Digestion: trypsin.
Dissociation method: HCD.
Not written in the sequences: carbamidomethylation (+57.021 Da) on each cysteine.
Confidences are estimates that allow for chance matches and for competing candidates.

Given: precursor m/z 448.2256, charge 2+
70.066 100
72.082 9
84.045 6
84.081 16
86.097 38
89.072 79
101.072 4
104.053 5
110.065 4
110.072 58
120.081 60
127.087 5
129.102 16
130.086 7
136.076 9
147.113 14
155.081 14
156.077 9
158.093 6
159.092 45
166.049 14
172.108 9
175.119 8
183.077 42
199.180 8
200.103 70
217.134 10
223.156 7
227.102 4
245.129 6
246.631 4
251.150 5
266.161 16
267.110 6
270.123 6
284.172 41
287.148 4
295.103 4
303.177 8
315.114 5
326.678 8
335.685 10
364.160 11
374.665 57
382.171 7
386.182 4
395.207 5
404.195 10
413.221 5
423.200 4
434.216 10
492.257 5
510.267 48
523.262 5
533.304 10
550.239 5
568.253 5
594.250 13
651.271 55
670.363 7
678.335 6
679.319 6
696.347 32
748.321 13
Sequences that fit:
1. AQWPEHK - high, 98%
Modified residues: none
Calculated monoisotopic mass: 894.4348 Da
Error: +2.1 ppm
Share of listed intensity explained: 53%
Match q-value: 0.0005
Neutral mass: 894.437 Da
Termini: one end was not made by the enzyme
Annotation: 147.113 y(1) | 284.172 y(2) | 510.267 y(4) | 696.347 y(5) | 200.103 b(2) | 386.182 b(3) | 129.102 y(1)-H2O | 130.086 y(1)-NH3 | 266.161 y(2)-H2O | 395.207 y(3)-H2O | 492.257 y(4)-H2O | 246.631 y(4)-H2O²⁺ | 678.335 y(5)-H2O | 679.319 y(5)-NH3 | 404.195 y(6)-NH3²⁺ | 183.077 b(2)-NH3 | 172.108 a(2) | 227.102 int PE | 267.110 int EH | 364.160 int PEH | 550.239 int WPEH | 70.066 P immonium | 84.045 E-H2O immonium | 84.081 K-NH3 immonium | 101.072 Q immonium | 110.072 H immonium | 159.092 W immonium